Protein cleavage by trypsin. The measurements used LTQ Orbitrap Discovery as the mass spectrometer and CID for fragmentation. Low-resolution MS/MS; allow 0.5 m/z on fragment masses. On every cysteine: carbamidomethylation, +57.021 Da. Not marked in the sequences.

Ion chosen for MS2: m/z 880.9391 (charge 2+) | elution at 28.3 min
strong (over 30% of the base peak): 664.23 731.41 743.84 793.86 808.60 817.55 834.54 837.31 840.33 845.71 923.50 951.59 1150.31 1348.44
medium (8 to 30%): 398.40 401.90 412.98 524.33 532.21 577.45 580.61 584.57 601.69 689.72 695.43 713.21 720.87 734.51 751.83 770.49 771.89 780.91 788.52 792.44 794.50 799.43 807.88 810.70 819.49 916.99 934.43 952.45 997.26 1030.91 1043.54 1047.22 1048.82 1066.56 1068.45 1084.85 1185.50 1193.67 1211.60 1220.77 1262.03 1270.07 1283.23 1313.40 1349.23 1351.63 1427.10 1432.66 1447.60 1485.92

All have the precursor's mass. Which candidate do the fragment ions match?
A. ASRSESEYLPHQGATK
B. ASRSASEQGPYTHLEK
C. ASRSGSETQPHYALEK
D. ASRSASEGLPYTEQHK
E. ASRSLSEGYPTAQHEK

Answer: E, ASRSLSEGYPTAQHEK. Matches among the b and y ions: 3 for A, 8 for B, 5 for C, 7 for D and 17 for E.

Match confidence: confident
Annotation:
524.33  y4-NH3
580.61  y10++
584.57  b6-H2O
695.43  y6-H2O
731.41  b7
743.84  b14++
770.49  b8-H2O
788.52  b8
810.70  y7
845.71  y15++
951.59  b9
952.45  b9 isotope
1048.82  b10
1220.77  b12
1485.92  b14